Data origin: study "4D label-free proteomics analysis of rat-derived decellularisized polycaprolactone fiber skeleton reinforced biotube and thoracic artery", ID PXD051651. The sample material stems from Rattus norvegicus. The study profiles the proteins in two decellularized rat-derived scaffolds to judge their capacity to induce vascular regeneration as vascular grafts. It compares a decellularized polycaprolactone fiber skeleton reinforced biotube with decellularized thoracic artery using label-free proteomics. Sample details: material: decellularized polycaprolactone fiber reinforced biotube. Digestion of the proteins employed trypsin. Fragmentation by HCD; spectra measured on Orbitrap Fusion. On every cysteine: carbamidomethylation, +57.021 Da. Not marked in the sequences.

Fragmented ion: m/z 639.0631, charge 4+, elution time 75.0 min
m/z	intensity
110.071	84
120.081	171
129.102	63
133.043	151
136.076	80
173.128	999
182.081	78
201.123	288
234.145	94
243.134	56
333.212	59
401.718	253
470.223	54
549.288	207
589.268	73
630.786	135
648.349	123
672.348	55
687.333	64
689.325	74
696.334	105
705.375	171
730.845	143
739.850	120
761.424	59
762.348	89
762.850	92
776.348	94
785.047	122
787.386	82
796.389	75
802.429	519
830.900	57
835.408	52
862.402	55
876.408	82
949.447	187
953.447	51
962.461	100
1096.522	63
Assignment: TVLETLHDAMHETLCPGVTDVSK
Confidence: high
Elemental formula: C108H177N29O38S2
Cleavages seen: 10 of 22
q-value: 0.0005
Measured neutral mass: 2552.223 Da
Annotation:
mz,ion
234.145,y2
333.212,y3
549.288,y5
648.349,y6
705.375,y7
802.429,y8
401.718,y8^2
962.461,y9
785.047,y21^3
201.123,b2
689.325,b12^2
739.850,b13^2
796.389,b14^2
876.408,b15^2
953.447,b17^2
129.102,y1-H2O
730.845,b13-H2O^2
173.128,a2
243.134,int LE
470.223,int PGVTD
110.071,immonium H
133.043,immonium C(cam)